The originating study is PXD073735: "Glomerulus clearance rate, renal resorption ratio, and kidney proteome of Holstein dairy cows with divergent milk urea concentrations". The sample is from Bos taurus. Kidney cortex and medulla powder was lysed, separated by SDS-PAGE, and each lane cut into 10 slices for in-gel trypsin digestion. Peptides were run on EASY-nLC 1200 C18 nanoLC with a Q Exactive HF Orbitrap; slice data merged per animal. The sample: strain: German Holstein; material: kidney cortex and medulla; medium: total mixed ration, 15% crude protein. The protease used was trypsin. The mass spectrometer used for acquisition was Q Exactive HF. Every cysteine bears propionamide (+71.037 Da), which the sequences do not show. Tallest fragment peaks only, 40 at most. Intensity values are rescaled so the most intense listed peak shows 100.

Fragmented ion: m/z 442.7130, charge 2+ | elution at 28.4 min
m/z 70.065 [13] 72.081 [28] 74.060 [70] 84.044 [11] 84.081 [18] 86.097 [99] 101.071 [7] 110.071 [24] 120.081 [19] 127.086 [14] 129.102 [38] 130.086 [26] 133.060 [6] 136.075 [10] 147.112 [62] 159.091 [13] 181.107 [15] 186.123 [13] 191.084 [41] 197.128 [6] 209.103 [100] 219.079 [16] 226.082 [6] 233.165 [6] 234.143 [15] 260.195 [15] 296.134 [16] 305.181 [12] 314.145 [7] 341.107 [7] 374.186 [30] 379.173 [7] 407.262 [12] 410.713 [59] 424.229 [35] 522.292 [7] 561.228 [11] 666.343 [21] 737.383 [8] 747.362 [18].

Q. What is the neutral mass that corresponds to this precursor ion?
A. By the relation M = (m/z − 1.00728) × 2, M is 883.411 Da.

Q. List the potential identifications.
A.
  M[Oxidation]AGSDFIK (prob. 99%)

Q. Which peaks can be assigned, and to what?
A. y1 at 147.112, y2 at 260.195, y3 at 407.262, y4 at 522.292, y6 at 666.343, y7 at 737.383, b2 at 219.079, y1-H2O at 129.102, y1-NH3 at 130.086, b6-CH4SO at 561.228, a2 at 191.084, prec-CH4SO(2+) at 410.713, imm. K-NH3 at 84.081, imm. L/I at 86.097, imm. F at 120.081

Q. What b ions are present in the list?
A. b2.

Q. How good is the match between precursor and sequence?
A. Using the theoretical m/z of 442.7128, one obtains an error of +0.6 ppm.